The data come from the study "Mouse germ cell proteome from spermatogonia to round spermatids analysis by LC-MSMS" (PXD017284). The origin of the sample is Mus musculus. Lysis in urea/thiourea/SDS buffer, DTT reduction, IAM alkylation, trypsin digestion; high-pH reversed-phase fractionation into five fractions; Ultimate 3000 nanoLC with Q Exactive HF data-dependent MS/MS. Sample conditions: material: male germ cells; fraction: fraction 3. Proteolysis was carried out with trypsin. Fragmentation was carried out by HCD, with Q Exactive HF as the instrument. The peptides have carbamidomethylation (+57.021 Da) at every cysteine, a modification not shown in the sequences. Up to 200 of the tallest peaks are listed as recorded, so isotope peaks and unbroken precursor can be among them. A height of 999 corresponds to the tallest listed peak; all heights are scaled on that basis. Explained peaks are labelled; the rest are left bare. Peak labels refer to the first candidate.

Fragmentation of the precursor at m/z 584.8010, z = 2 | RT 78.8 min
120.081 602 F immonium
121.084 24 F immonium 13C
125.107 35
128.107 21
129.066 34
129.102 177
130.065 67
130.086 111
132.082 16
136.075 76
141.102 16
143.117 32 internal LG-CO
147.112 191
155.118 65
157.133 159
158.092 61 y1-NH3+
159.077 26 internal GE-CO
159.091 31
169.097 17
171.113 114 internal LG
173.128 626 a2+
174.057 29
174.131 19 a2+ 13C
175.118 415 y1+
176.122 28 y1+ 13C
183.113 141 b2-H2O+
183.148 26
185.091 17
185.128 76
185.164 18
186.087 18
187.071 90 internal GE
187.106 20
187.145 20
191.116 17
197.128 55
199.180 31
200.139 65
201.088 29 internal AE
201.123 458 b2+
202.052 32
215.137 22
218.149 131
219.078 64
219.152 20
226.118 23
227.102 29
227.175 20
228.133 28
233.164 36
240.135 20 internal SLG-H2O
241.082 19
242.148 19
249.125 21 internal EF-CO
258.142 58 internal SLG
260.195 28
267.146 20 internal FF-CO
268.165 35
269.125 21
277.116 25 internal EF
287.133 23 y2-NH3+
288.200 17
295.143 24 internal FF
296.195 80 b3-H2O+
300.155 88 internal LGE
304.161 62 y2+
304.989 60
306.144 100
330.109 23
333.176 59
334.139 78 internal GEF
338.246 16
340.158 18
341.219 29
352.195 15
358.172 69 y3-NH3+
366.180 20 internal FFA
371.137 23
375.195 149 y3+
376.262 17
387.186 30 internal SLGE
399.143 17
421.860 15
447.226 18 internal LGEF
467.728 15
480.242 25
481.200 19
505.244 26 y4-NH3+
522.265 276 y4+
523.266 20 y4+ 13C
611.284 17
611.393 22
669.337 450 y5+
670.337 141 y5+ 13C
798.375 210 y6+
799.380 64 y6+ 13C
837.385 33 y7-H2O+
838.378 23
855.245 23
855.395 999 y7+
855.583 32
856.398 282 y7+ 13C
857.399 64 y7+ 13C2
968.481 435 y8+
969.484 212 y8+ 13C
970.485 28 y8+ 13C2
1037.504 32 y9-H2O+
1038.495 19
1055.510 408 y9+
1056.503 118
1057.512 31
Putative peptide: LSLGEFFAER
ID confidence: secure
Could also be: none found
Mods: none
Calculated monoisotopic mass: 1167.5924 Da
Precursor error: -4.3 ppm
Backbone bonds with an ion: 9 of 9
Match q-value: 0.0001
Protein: Centrosomal protein 192 (Cep192, E9Q4Y4)
Measured neutral mass: 1167.587 Da
Residues whose order the peaks leave open: none